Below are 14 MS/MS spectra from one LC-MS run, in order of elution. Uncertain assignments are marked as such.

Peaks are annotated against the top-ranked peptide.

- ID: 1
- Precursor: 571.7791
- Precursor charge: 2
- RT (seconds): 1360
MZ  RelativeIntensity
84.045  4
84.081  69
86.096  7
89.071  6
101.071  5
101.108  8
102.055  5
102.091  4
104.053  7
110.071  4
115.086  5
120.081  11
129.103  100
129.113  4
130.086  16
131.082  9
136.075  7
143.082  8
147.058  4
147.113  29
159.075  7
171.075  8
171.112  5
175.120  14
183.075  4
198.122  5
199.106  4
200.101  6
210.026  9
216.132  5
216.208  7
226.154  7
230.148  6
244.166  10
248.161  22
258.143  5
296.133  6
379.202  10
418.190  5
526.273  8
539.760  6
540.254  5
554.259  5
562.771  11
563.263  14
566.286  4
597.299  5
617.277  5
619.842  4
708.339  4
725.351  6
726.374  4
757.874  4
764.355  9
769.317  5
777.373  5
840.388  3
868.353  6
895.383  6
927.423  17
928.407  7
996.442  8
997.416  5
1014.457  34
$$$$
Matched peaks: imm Q-NH3 = 84.045, imm K-NH3 = 84.081, imm Q = 101.071, a1 = 101.108, imm M = 104.053, imm F = 120.081, y1-H2O = 129.103, y1-NH3 = 130.086, y1 = 147.113, b2-H2O = 198.122, b2-NH3 = 199.106, internal QA = 200.101, b2 = 216.132, y2-H2O = 230.148, y2 = 248.161, y3 = 379.202, b4 = 418.190, y4 = 526.273, precursor-H2O(2+) = 562.771, precursor-NH3(2+) = 563.263, y5 = 597.299, b6 = 617.277, y6-NH3 = 708.339, y6 = 725.351, b7 = 764.355, y7 = 840.388, b8 = 895.383, y8 = 927.423, b9 = 996.442, y9-NH3 = 997.416, y9 = 1014.457
Peptide: KSSDQAFMTK
Confidence: 0.99
Not ruled out: n/a
Chemical formula: C48H79N13O17S; Precursor mass error: -0.1 ppm; Bond coverage: 9 of 9; Precursor neutral mass: 1141.544 Da; Cleavage: one end was not made by the enzyme

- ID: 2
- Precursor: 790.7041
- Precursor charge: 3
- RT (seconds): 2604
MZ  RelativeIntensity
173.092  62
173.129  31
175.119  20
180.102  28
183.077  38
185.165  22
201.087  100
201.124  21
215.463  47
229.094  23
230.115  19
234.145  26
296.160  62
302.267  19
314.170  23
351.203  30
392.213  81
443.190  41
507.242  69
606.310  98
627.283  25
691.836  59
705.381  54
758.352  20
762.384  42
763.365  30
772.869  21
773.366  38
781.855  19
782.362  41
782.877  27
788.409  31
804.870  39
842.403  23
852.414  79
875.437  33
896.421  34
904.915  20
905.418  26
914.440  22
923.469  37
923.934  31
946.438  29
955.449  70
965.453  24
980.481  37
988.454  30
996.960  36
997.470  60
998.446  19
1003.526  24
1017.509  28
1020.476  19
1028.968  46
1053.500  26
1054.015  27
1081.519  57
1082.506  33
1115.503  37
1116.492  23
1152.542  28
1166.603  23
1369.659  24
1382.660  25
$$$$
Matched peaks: a2 = 173.092, b2-H2O = 183.077, b2 = 201.087, y2 = 234.145, b3-H2O = 296.160, b3 = 314.170, y4 = 392.213, y5 = 507.242, y6 = 606.310, y7 = 705.381, y8 = 852.414, b17-NH3(2+) = 923.934, y9 = 980.481, y19(2+) = 1028.968, y10 = 1081.519, y11 = 1152.542
Peptide: EALMTTVHAM[Dioxidation]TATQM[Oxidation]VVDGTSK
Confidence: 0.65
Not ruled out: EALM[Dioxidation]TTVHAMTATQM[Oxidation]VVDGTSK (prob. 0.15); something else (prob. 0.20)
The fragments leave the site open.
Precursor neutral mass: 2369.090 Da

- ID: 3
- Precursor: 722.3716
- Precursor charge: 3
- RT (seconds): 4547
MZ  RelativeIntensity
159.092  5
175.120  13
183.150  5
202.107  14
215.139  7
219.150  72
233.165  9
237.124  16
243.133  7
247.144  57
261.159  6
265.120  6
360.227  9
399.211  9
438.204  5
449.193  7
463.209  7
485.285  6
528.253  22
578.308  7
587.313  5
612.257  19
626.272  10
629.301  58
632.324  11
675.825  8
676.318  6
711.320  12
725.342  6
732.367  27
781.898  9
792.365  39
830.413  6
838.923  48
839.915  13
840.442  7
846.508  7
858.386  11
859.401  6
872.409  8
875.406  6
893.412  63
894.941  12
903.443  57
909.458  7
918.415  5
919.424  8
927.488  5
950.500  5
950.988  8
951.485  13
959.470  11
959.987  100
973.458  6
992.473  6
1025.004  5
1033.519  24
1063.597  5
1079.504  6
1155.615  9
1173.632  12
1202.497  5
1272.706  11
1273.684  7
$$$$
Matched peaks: y1 = 175.120, internal LE-CO = 215.139, a2 = 219.150, internal FL-CO = 233.165, internal TY-CO = 237.124, internal LE = 243.133, b2 = 247.144, internal FL = 261.159, internal TY = 265.120, b3 = 360.227, y3 = 399.211, y7-H2O(2+) = 438.204, y4 = 528.253, b10-H2O(2+) = 578.308, b10(2+) = 587.313, y5 = 629.301, y11(2+) = 675.825, y12(2+) = 732.367, y13(2+) = 781.898, y6 = 792.365, y14-NH3(2+) = 830.413, y14(2+) = 838.923, y7-H2O = 875.406, y7 = 893.412, y15(2+) = 903.443, y16-H2O(2+) = 950.988, y16-H2O(2+) 13C = 951.485, y16(2+) = 959.987, y8 = 992.473, y17-NH3(2+) = 1025.004, y17(2+) = 1033.519, y9 = 1079.504, b10-H2O = 1155.615, b10 = 1173.632, b11 = 1272.706
Peptide: VFLENVIRDSVTYTEH[Oxidation]AR
Confidence: 0.75
Not ruled out: something else (prob. 0.25)
Precursor neutral mass: 2164.093 Da

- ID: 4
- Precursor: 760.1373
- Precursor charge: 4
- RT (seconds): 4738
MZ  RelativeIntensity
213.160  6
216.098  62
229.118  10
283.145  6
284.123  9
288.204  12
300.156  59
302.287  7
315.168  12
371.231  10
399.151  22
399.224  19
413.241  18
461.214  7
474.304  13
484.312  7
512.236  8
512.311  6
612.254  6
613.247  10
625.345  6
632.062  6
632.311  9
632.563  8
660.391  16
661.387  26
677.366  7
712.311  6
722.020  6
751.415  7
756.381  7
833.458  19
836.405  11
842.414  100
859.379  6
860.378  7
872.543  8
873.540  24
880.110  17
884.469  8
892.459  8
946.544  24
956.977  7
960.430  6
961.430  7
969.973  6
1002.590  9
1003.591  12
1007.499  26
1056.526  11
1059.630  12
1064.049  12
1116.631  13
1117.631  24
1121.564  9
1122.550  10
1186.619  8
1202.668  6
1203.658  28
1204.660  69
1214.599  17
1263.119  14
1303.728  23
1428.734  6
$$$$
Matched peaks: internal PGE = 284.123, y2 = 288.204, b3 = 300.156, a4 = 371.231, internal PGED = 399.151, b4 = 399.224, internal AEVL = 413.241, a5 = 484.312, internal PGEDI = 512.236, b5 = 512.311, y5 = 625.345, y6 = 756.381, y22(3+) = 842.414, y23(3+) = 880.110, y7 = 884.469, y15(2+) = 892.459, y16(2+) = 956.977, y17(2+) = 1007.499, y9 = 1056.526, y18(2+) = 1064.049, y19(2+) = 1121.564, y21(2+) = 1214.599, y22(2+) = 1263.119
Peptide: VAEVLPGEDITEDEIKELGDKMHAELR with an M+1 precursor
Confidence: 0.99
Not ruled out: n/a
Chemical formula: C130H214N34O47S; Bond coverage: 14 of 26; Precursor neutral mass: 3036.520 Da (M+1 peak)

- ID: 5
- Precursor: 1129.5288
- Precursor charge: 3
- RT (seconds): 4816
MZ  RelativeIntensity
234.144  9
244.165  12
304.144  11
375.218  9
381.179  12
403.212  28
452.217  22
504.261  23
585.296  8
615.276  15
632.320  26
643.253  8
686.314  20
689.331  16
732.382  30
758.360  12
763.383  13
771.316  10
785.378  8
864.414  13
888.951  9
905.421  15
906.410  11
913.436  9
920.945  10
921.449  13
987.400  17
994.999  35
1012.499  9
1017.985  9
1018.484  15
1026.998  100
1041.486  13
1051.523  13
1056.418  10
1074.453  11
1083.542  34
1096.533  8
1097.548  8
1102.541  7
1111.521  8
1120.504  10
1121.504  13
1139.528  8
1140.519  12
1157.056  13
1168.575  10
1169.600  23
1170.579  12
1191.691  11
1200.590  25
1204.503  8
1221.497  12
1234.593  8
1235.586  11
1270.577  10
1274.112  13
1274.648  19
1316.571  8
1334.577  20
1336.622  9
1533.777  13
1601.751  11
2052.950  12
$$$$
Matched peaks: y2 = 234.144, b2 = 304.144, a3 = 375.218, b3 = 403.212, b4 = 504.261, y10(2+) = 585.296, b5 = 632.320, internal PDLSDD = 643.253, y6 = 686.314, b6 = 689.331, y13(2+) = 763.383, y7 = 785.378, y15(2+) = 864.414, y8 = 913.436, y16(2+) = 920.945, y16(2+) 13C = 921.449, b8 = 987.400, y18-H2O(2+) = 1017.985, y18-NH3(2+) = 1018.484, y18(2+) = 1026.998, y9 = 1041.486, b9-H2O = 1056.418, b9 = 1074.453, y19(2+) = 1083.542, y20(2+) = 1157.056, y10 = 1169.600, y21(2+) = 1200.590, b10 = 1221.497, b11-CH4SO = 1270.577, y22(2+) = 1274.112, b11-H2O = 1316.571, b11 = 1334.577, y18 = 2052.950
Peptide: M[Oxidation]RVTQGC[Trioxidation]FSFLPDLSDDQIKQQVSYAMSK
Confidence: 0.90
Not ruled out: n/a
Chemical formula: C144H228N38O50S3; Precursor mass error: +0.5 ppm; Bond coverage: 19 of 28; Precursor neutral mass: 3385.565 Da

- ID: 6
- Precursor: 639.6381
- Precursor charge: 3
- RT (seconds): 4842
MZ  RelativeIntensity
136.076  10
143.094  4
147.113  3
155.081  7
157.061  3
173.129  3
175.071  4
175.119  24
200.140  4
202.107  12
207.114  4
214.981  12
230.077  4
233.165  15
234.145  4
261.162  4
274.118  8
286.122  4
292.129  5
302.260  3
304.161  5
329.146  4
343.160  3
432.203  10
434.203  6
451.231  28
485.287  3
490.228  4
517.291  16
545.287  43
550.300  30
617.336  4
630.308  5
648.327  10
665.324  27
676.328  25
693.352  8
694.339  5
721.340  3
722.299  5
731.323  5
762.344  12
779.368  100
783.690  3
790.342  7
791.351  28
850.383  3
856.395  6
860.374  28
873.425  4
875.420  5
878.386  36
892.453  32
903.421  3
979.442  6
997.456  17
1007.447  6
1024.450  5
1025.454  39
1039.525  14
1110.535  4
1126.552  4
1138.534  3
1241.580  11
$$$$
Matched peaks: y1 = 175.119, internal ND = 230.077, internal FI-CO = 233.165, internal FI = 261.162, y2 = 304.161, internal NDV = 329.146, internal IND = 343.160, b4 = 432.203, y3-NH3 = 434.203, y3 = 451.231, internal FIND = 490.228, a5 = 517.291, b5 = 545.287, y4 = 550.300, y5 = 665.324, b6 = 676.328, y6-NH3 = 762.344, y6 = 779.368, b7 = 791.351, b8-H2O = 860.374, y7-NH3 = 875.420, b8 = 878.386, y7 = 892.453, a9 = 997.456, b9-H2O = 1007.447, b9 = 1025.454, y8 = 1039.525, y9 = 1126.552, b10 = 1138.534, y10 = 1241.580
Peptide: RGMSIMN[Deamidated]SFINDVFER
Confidence: 0.99
Not ruled out: n/a
Chemical formula: C82H129N23O26S2; Precursor mass error: +0.2 ppm; Bond coverage: 12 of 15; Precursor neutral mass: 1915.892 Da

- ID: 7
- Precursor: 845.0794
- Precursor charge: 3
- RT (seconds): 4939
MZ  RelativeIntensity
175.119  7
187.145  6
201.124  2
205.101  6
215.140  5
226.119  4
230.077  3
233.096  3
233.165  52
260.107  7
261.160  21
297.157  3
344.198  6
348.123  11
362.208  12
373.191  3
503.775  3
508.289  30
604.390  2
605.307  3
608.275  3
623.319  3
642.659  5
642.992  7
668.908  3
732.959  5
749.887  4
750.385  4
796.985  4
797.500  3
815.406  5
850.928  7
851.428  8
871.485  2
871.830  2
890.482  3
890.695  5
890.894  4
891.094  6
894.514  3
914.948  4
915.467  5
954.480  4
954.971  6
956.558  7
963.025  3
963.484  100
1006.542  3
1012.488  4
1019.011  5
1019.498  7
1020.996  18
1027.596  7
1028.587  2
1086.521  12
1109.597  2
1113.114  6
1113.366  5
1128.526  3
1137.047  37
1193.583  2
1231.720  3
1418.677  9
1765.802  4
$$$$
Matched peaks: y1 = 175.119, internal IT-CO = 187.145, internal TM-CO = 205.101, internal IT = 215.140, internal PQ = 226.119, internal NN[Deamidated] = 230.077, internal TM = 233.096, a2 = 233.165, b2 = 261.160, internal PQA = 297.157, b3-H2O = 344.198, internal TMD = 348.123, b3 = 362.208, y8(2+) = 503.775, y4 = 508.289, b5 = 608.275, y5 = 623.319, y12(2+) = 749.887, y12(2+) 13C = 750.385, y13(2+) = 815.406, y14(2+) = 850.928, y14(2+) 13C = 851.428, y15(2+) = 914.948, y16-H2O(2+) = 954.480, y16-NH3(2+) = 954.971, y16(2+) = 963.484, y8 = 1006.542, y17-NH3(2+) = 1012.488, y17(2+) = 1020.996, y18(2+) = 1086.521, y19-NH3(2+) = 1128.526, y19(2+) = 1137.047, y20(2+) = 1193.583
Peptide: FITMDPQAMYTIDRINN[Deamidated]GLYR
Confidence: 0.98
Not ruled out: n/a
Chemical formula: C112H173N29O34S2; Precursor mass error: +0.9 ppm; Bond coverage: 13 of 20; Precursor neutral mass: 2532.216 Da

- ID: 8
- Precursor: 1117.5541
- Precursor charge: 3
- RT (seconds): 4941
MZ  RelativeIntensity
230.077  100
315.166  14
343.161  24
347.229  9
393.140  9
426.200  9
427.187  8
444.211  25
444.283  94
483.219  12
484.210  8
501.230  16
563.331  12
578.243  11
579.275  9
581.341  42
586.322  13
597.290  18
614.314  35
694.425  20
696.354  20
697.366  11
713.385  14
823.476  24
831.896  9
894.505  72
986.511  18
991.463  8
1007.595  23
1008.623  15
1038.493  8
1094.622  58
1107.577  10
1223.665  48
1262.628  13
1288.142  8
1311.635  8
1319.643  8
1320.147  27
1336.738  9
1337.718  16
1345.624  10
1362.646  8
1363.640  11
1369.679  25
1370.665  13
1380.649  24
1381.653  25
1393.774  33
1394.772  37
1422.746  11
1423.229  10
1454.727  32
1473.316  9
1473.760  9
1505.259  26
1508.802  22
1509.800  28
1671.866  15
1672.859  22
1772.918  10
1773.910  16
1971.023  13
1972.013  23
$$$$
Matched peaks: b2 = 230.077, a3 = 315.166, b3 = 343.161, y3 = 347.229, b4-H2O = 426.200, b4-NH3 = 427.187, b4 = 444.211, y4 = 444.283, b5-H2O = 483.219, b5-NH3 = 484.210, b5 = 501.230, y5-H2O = 563.331, internal PTTYD = 578.243, y5 = 581.341, a6 = 586.322, b6-NH3 = 597.290, b6 = 614.314, y6 = 694.425, b7-NH3 = 696.354, b7 = 713.385, y7 = 823.476, b15-NH3(2+) = 831.896, y8 = 894.505, b9 = 991.463, y9 = 1007.595, y10 = 1094.622, y11 = 1223.665, y23(2+) = 1319.643, y12 = 1336.738, b12-H2O = 1362.646, b12-H2O 13C = 1363.640, b12 = 1380.649, b12 13C = 1381.653, y13 = 1393.774, y13 13C = 1394.772, y14 = 1508.802, y14 13C = 1509.800, y15 = 1671.866, y15 13C = 1672.859, y16 = 1772.918, y16 13C = 1773.910, y18 = 1971.023, y18 13C = 1972.013
Peptide: NN[Deamidated]ITGLVDYM[Oxidation]KNPTTYDGLESIAEIHPSIK
Confidence: 0.85
Not ruled out: N[Deamidated]NITGLVDYM[Oxidation]KNPTTYDGLESIAEIHPSIK (prob. 0.10)
The fragments leave the site open.
Chemical formula: C147H232N36O51S; Precursor mass error: +0.5 ppm; Bond coverage: 22 of 29; Precursor neutral mass: 3349.640 Da

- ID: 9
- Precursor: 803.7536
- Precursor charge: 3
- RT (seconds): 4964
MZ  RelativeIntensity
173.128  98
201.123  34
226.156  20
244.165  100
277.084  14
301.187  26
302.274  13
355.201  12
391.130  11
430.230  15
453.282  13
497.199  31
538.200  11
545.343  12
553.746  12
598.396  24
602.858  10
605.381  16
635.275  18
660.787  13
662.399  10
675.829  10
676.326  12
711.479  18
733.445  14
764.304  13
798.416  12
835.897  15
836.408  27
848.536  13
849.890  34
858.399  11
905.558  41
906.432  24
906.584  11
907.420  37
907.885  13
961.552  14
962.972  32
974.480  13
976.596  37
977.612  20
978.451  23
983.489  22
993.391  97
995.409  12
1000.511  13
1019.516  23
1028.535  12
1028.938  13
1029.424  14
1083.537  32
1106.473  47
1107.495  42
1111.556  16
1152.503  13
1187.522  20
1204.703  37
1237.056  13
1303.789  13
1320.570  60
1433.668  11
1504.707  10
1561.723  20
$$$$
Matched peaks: internal SL-CO = 173.128, internal SL = 201.123, y2-H2O = 226.156, y2 = 244.165, y3-NH3 = 355.201, y8(2+) = 453.282, b8(2+) = 497.199, y10(2+) = 545.343, b9(2+) = 553.746, y5 = 598.396, y11(2+) = 602.858, b5 = 635.275, b11(2+) = 660.787, y6 = 711.479, y7 = 848.536, b15(2+) = 849.890, y8 = 905.558, b16(2+) = 906.432, b17(2+) = 962.972, y9 = 976.596, b8 = 993.391, b18(2+) = 1019.516, b19(2+) = 1083.537, b9 = 1106.473, b10-H2O = 1187.522, y11 = 1204.703, y12 = 1303.789, b11 = 1320.570, b12 = 1433.668, b13 = 1504.707, b14 = 1561.723
Peptide: M[Dioxidation]RSLDENDLVDIAGHILLQPK
Confidence: 0.85
Not ruled out: something else (prob. 0.15)
Chemical formula: C103H173N29O35S; Precursor mass error: +0.8 ppm; Bond coverage: 13 of 20; Precursor neutral mass: 2408.239 Da

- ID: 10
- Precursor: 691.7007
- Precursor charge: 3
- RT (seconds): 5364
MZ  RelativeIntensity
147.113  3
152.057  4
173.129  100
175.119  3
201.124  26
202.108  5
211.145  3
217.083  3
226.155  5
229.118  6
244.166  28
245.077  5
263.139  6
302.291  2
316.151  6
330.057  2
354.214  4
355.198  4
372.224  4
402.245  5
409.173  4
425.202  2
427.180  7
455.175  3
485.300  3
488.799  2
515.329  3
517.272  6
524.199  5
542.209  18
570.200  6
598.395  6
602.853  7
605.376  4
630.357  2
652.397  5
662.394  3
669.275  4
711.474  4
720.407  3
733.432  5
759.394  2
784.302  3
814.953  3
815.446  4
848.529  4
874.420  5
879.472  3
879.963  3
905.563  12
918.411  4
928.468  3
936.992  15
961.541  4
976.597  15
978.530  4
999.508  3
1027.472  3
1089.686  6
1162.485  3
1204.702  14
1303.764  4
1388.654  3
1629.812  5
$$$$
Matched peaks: y1 = 147.113, a2 = 173.129, b2 = 201.124, internal DE-CO = 217.083, y2-H2O = 226.155, internal LD = 229.118, y2 = 244.166, internal DE = 245.077, b3 = 316.151, y3-H2O = 354.214, y3-NH3 = 355.198, y3 = 372.224, internal N[Ammonia-loss]DLV = 425.202, b4-H2O = 427.180, internal LDEN[Ammonia-loss] = 455.175, y4 = 485.300, y9(2+) = 488.799, b5-H2O = 524.199, b5 = 542.209, y5 = 598.395, y11(2+) = 602.853, y12(2+) = 652.397, y6 = 711.474, y15(2+) = 814.953, y7 = 848.529, y16(2+) = 879.472, y8 = 905.563, y17-NH3(2+) = 928.468, y17(2+) = 936.992, y9 = 976.597, y10 = 1089.686, y11 = 1204.702, y12 = 1303.764
Peptide: SLDEN[Ammonia-loss]DLVDIAGHILLQPK
Confidence: 0.75
Not ruled out: something else (prob. 0.25)
Precursor neutral mass: 2072.080 Da

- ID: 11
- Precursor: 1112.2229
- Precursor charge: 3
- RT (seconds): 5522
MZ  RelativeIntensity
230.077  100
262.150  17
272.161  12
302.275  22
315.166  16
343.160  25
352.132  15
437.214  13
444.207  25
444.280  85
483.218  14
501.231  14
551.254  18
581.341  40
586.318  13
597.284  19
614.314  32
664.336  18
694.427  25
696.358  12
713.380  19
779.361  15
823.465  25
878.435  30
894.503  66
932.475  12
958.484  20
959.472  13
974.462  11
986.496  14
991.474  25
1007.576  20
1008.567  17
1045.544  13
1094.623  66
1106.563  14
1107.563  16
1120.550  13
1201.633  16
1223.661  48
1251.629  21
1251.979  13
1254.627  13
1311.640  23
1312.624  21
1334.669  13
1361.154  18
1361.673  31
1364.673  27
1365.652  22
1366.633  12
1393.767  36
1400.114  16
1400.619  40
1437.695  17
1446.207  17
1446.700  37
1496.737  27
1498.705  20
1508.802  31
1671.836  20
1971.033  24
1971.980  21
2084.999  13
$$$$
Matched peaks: b2 = 230.077, internal ITG = 272.161, a3 = 315.166, b3 = 343.160, b4 = 444.207, y4 = 444.280, b5-H2O = 483.218, b5 = 501.231, y5 = 581.341, a6 = 586.318, b6-NH3 = 597.284, b6 = 614.314, y6 = 694.427, b7-NH3 = 696.358, b7 = 713.380, y7 = 823.465, y16-NH3(2+) = 878.435, y8 = 894.503, b9-NH3 = 974.462, b9 = 991.474, y9 = 1007.576, y10 = 1094.623, precursor-NH3(3+) = 1106.563, y11 = 1223.661, y23(2+) = 1311.640, b24-NH3(2+) = 1312.624, y24(2+) = 1361.154, b12 = 1364.673, y13 = 1393.767, b26-NH3(2+) = 1437.695, b26(2+) = 1446.207, b26(2+) 13C = 1446.700, y27(2+) = 1496.737, y14 = 1508.802, y15 = 1671.836, y18 = 1971.033
Peptide: NN[Deamidated]ITGLVDYMKNPTTYDGLESIAEIHPSIK
Confidence: 0.75
Not ruled out: N[Deamidated]NITGLVDYMKNPTTYDGLESIAEIHPSIK (prob. 0.20)
The fragments leave the site open.
Precursor neutral mass: 3333.647 Da

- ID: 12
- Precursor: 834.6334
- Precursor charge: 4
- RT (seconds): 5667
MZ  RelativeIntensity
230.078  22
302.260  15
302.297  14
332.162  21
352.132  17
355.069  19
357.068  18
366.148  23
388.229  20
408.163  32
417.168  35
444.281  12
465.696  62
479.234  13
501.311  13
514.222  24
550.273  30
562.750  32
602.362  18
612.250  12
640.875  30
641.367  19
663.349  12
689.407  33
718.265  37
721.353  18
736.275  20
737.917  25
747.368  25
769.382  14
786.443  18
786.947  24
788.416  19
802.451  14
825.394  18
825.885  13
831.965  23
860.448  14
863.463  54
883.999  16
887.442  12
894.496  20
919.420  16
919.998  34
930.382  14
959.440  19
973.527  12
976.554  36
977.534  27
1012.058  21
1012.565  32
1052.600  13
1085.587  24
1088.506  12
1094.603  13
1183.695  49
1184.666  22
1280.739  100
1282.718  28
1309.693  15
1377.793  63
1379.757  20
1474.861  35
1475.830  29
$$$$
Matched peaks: b3 = 352.132, y4 = 388.229, y5 = 501.311, y6 = 602.362, y8 = 788.416, y21(2+) = 1088.506
Peptide: GMYLAPSM[Oxidation]YEAGFMSLAHTEEDVDATIAAAR with an M+1 precursor
Confidence: 0.40
Not ruled out: GMYLAPSMYEAGFM[Oxidation]SLAHTEEDVDATIAAAR with an M+1 precursor (prob. 0.15); something else (prob. 0.45)
The fragments leave the site open.
Precursor neutral mass: 3334.504 Da (M+1 peak)

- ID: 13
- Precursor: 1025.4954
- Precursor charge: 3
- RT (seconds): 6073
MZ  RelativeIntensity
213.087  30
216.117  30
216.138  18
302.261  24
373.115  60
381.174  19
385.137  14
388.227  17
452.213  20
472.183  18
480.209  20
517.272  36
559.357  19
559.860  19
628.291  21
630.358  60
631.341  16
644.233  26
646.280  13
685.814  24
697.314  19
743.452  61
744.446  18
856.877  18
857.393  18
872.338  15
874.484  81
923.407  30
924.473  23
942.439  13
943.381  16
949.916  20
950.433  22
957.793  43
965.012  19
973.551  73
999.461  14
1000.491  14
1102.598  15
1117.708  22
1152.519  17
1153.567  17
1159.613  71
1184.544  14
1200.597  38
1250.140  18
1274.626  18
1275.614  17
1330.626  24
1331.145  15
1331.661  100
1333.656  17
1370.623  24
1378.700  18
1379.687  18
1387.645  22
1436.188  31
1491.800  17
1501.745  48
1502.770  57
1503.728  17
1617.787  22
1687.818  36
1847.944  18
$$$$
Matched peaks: internal PD = 213.087, internal PDC[Carbamidomethyl] = 373.115, y3 = 388.227, internal PDC[Carbamidomethyl]V = 472.183, y4 = 517.272, y5 = 630.358, internal PDC[Carbamidomethyl]VGD = 644.233, y6 = 743.452, y7 = 874.484, y27(3+) = 957.793, y18(2+) = 965.012, y8 = 973.551, y9 = 1102.598, y10 = 1159.613, y23(2+) = 1200.597, y24(2+) = 1250.140, y11 = 1274.626, y12 = 1331.661, y26(2+) = 1387.645, y27(2+) = 1436.188, y14 = 1501.745, y16 = 1687.818
Peptide: MAPDC[Carbamidomethyl]VGDEVAKIADGLGDGEVMLLENVR with an M+1 precursor
Confidence: 0.99
Not ruled out: n/a
Chemical formula: C128H213N35O46S3; Bond coverage: 17 of 28; Precursor neutral mass: 3073.464 Da (M+1 peak)

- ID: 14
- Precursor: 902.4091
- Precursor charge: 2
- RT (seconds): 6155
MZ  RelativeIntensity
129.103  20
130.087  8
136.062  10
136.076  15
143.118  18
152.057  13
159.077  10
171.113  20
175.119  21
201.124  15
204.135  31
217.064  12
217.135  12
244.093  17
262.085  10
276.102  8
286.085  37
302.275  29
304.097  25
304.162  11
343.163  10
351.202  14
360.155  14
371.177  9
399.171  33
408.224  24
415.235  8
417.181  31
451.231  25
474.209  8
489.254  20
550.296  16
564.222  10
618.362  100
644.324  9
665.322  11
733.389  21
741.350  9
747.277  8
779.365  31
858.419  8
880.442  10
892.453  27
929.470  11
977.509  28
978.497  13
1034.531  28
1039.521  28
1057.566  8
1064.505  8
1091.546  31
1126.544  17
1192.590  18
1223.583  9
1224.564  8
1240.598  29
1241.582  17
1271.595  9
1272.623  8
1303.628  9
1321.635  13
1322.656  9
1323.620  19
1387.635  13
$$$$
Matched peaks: y1 = 175.119, b2 = 217.064, a3 = 276.102, b3-H2O = 286.085, b3 = 304.097, y2 = 304.162, internal IND = 343.163, b4-H2O = 399.171, b4 = 417.181, y3 = 451.231, y4 = 550.296, b5 = 564.222, y5 = 665.322, b7-H2O = 747.277, y6 = 779.365, y7 = 892.453, y8 = 1039.521, y9 = 1126.544, y10-NH3 = 1223.583, y10 = 1240.598, y11 = 1387.635
Peptide: [Formyl]-GMSIM[Oxidation]NSFINDVFER
Confidence: 0.85
Not ruled out: something else (prob. 0.15)
Chemical formula: C77H118N20O26S2; Precursor mass error: +3.8 ppm; Bond coverage: 13 of 14; Precursor neutral mass: 1802.804 Da

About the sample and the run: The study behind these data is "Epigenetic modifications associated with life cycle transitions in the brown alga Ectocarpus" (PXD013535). The sample originates from Ectocarpus siliculosus. Recorded for this sample: strain: Ec32; material: histones from isolated nuclei; extract: acid-extracted histones, SDS-PAGE gel band, protease digest. The peptides result from digestion with trypsin. Fragmentation was carried out by HCD, with Q Exactive HF-X as the instrument.